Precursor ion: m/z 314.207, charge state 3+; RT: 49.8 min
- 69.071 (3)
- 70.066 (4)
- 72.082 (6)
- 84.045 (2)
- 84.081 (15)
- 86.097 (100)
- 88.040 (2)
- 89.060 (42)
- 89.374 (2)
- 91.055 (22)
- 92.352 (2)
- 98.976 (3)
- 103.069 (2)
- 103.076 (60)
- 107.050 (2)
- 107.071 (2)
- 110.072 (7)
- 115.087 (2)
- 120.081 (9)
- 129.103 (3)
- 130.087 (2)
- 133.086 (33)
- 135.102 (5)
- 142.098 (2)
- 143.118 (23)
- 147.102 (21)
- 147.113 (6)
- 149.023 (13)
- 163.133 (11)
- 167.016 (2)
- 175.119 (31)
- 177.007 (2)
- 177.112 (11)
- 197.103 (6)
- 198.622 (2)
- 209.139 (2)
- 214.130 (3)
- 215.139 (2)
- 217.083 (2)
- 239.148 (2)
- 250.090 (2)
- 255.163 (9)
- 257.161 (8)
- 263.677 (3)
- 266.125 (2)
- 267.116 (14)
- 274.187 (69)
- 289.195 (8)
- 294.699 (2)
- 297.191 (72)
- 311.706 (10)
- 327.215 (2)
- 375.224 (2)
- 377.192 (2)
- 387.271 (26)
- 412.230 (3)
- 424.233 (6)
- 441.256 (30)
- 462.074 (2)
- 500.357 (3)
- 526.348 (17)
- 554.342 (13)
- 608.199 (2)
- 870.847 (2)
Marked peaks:
ion	m/z
y1 +R	175.119
y2 +V	274.187
y3 +I	387.271
y4 +L	500.357
b2 +GR	214.130
b3 +L	327.215
b4 +N	441.256
b5 +L	554.342
y2-NH3	257.161
b2-NH3	197.103
b4-NH3	424.233
a5	526.348
V immonium	72.082
L/I immonium	86.097
Candidates: {"GRLNLIVR": "confident"}
Elemental formula: C41H77N15O10
Matched intensity: 41%

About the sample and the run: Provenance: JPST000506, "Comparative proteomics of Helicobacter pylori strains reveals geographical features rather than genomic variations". Sample conditions: organism: Helicobacter pylori. Cleavage enzyme: trypsin.